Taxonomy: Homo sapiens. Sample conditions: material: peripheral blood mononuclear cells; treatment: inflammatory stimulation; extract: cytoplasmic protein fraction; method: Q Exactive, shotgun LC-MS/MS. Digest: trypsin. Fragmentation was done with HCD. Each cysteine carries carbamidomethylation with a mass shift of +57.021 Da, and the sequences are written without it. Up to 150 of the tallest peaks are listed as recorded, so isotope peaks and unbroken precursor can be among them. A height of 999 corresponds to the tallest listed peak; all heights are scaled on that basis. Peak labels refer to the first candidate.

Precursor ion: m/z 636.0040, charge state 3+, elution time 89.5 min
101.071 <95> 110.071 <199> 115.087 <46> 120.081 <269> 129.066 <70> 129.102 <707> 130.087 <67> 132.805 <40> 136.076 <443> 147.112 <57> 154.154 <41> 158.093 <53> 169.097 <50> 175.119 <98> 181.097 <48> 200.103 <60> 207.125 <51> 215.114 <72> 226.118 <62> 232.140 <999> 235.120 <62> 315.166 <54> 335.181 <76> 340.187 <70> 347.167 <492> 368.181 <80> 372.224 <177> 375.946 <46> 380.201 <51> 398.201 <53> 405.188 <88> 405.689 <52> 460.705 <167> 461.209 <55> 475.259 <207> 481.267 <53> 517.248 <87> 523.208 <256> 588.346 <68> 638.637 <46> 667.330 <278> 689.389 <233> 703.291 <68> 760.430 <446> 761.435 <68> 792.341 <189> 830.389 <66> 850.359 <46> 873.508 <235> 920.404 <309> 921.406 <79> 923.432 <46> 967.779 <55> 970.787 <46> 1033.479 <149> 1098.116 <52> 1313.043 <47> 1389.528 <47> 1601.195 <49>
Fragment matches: 101.071 (a2); 110.071 (imm H); 129.066 (b2); 158.093 (y1-NH3); 175.119 (y1); 200.103 (AQ internal); 207.125 (PH-CO internal); 215.114 (y2-NH3); 226.118 (b3); 232.140 (y2); 235.120 (PH internal); 347.167 (y3); 398.201 (PTAQ internal); 460.705 (b9++); 461.209 (b9++ iso1); 475.259 (y4); 517.248 (b10++); 523.208 (b5); 588.346 (y5); 689.389 (y6); 703.291 (b7-H2O); 760.430 (y7); 761.435 (y7 iso1); 792.341 (b8); 873.508 (y8); 920.404 (b9); 921.406 (b9 iso1); 1033.479 (b10)
Ranked matches:
1. AGPHCPTAQLIATLKN[Deamidated]GR (99%)
Monoisotopic mass: 1904.9891 Da; Precursor mass error: +0.6 ppm; Bonds covered: 13 of 17; Measured neutral mass: 1904.990 Da; Residues whose order the peaks leave open: A1-G2, H4-C5, P6-A8